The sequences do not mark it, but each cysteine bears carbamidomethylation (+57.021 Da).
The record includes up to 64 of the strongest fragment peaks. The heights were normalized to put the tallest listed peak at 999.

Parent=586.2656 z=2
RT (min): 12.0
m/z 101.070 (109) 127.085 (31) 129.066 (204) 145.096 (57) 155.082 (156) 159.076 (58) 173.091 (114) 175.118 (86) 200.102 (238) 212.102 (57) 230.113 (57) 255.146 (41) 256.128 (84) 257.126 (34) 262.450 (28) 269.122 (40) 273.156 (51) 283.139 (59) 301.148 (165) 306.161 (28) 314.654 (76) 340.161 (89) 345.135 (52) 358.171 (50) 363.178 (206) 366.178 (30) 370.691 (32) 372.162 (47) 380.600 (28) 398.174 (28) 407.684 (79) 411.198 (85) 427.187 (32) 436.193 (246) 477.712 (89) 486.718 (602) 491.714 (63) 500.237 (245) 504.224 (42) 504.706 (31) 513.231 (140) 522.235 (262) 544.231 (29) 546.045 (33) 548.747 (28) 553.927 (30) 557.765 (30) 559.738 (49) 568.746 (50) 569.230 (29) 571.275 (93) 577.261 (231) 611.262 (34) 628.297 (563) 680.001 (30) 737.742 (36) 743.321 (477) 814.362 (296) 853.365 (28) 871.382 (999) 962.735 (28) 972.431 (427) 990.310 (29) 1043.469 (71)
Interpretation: GAATGADGAHGMR
Assignment confidence: very high, 99%
Monoisotopic mass: 1170.5200 Da
Precursor neutral mass: 1170.517 Da
Residues whose order the peaks leave open: none
Peak annotations: a(2) at 101.07, b(2) at 129.07, AT-CO internal at 145.10, AT-H2O internal at 155.08, TG internal at 159.08, AT internal at 173.09, y(1) at 175.12, b(3) at 200.10, ATG-H2O internal at 212.10, ATG internal at 230.11, a(4) at 273.16, b(4)-H2O at 283.14, b(4) at 301.15, y(2) at 306.16, y(6)^2+ at 314.65, b(5)-H2O at 340.16, b(5) at 358.17, y(3) at 363.18, y(7)^2+ at 372.16, y(8)^2+ at 407.68, b(6)-H2O at 411.20, y(9)-H2O^2+ at 427.19, y(9)^2+ at 436.19, y(10)-H2O^2+ at 477.71, y(10)^2+ at 486.72, y(4) at 500.24, y(11)-H2O^2+ at 513.23, y(11)^2+ at 522.24, b(7) at 544.23, y(12)-H2O^2+ at 548.75, y(12)^2+ at 557.77, y(5) at 571.28, parent-H2O^2+ at 577.26, y(6)-NH3 at 611.26, y(6) at 628.30, y(7) at 743.32, y(8) at 814.36, y(9)-H2O at 853.37, y(9) at 871.38, y(10) at 972.43, y(11) at 1043.47

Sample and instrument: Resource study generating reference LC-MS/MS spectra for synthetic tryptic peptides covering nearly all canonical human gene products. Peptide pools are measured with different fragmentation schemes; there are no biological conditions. The sample: run type: standard. The method of fragmentation was HCD. The peptides are synthetic standards.